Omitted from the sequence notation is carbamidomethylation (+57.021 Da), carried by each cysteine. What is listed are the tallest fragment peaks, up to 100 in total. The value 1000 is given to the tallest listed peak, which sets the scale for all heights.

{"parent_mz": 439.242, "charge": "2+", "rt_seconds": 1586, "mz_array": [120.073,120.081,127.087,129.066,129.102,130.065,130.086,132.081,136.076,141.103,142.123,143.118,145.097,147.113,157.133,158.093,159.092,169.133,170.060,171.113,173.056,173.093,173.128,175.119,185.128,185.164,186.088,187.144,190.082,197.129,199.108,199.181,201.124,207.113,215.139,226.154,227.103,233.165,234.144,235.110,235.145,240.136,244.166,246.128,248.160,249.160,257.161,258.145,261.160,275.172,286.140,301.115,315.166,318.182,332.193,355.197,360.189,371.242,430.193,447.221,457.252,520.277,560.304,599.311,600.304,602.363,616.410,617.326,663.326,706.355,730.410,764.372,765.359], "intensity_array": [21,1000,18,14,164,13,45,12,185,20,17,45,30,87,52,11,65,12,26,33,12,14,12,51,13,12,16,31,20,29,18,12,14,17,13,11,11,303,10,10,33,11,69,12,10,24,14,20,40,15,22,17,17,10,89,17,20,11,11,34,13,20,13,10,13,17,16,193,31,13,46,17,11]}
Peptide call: FLGLDGQK 0.99
Modifications: none
Monoisotopic mass: 876.4705 Da
Explained intensity: 67%
Bond coverage: 7 of 7
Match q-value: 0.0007
Observed mass: 876.469 Da
Residues whose order the peaks leave open: none
Fragment ions: 120.081 = Imm-F, 129.102 = y1-H2O, 130.086 = y1-NH3, 143.118 = LG-CO internal, 147.113 = y1, 158.093 = GQ-CO internal, 171.113 = LG internal, 173.056 = DG internal, 186.088 = GQ internal, 233.165 = a2, 257.161 = y2-H2O, 258.145 = y2-NH3, 261.160 = b2, 275.172 = y2, 286.140 = GLD internal, 301.115 = DGQ internal, 315.166 = y3-NH3, 318.182 = b3, 332.193 = y3, 430.193 = y4-NH3, 447.221 = y4, 560.304 = y5, 599.311 = y6-H2O, 600.304 = y6-NH3, 617.326 = y6, 730.410 = y7

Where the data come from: Digestion was done with trypsin. Acquisition: HCD on Q Exactive HF.